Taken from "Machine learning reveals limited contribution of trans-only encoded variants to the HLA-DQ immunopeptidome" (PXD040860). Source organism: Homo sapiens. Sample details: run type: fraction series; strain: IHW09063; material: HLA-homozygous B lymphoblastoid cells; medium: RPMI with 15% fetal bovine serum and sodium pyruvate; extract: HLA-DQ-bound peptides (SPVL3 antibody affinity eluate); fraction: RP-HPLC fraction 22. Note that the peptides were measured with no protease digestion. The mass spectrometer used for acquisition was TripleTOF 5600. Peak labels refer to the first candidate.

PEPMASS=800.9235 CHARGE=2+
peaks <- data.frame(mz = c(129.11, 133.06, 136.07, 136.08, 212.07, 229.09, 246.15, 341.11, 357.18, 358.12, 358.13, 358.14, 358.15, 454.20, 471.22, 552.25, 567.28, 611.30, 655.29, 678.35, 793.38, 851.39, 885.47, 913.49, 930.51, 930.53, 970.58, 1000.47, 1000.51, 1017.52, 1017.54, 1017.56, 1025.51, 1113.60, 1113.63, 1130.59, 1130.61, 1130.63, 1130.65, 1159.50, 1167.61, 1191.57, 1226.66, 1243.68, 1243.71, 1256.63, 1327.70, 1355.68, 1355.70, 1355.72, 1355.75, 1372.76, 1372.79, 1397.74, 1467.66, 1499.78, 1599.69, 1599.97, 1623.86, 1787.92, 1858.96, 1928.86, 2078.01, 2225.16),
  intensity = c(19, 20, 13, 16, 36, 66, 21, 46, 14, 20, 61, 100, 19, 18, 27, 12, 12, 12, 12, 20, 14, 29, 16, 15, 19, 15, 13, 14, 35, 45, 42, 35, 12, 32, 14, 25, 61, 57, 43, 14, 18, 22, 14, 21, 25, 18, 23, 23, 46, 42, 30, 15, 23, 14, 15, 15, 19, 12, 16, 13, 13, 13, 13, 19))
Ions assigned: 133.06 is y1, 246.15 is y2, 930.51 is y8, 1017.54 is y9, 1130.63 is y10, 1243.71 is y11, 1372.76 is y12, 358.14 is b3, 471.22 is b4, 1256.63 is b11, 1355.70 is b12, 678.35 is b12^2, 913.49 is y8-NH3, 1000.51 is y9-NH3, 1113.60 is y10-NH3, 1355.72 is y12-NH3, 212.07 is b2-NH3, 341.11 is b3-NH3, 454.20 is b4-NH3, 567.28 is b5-NH3, 1327.70 is a12, 357.18 is int NEI
Best match: NNEIISNIRDSVIN - 99%
PTMs: none
Calculated mass: 1599.8216 Da
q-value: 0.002
Neutral mass: 1599.832 Da
Order not shown by the fragments: N7-S11